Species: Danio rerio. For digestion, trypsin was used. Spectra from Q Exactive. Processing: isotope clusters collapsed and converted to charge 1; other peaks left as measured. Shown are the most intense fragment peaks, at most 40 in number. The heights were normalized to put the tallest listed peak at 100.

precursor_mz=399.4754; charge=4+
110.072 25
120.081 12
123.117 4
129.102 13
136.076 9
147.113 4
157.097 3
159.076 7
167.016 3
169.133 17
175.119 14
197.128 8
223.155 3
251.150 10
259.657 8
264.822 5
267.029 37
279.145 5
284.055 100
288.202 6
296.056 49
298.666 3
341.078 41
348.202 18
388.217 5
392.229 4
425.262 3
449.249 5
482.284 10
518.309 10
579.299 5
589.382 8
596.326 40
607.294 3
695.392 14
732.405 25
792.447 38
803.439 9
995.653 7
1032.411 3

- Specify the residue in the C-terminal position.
  Arginine [R].

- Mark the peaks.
  175.119 y_1 +R; 288.202 y_2 +I; 425.262 y_3 +H; 482.284 y_4 +G; 596.326 y_5 +N; 298.666 y_5++; 695.392 y_6 +V; 792.447 y_7 +P; 264.822 y_7+++; 348.202 b_3 +PIH; 518.309 b_5 +LG; 259.657 b_5++; 732.405 b_7 +VD; 803.439 b_8 +A; 579.299 y_5-NH3; 388.217 y_7-NH3++; 129.102 internal GV-CO; 157.097 internal GV; 169.133 internal PV-CO; 197.128 internal PV; 223.155 internal IH-CO; 251.150 internal IH; 110.072 immonium H

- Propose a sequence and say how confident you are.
  PIHLGVDAPVNGHIR, probability 0.99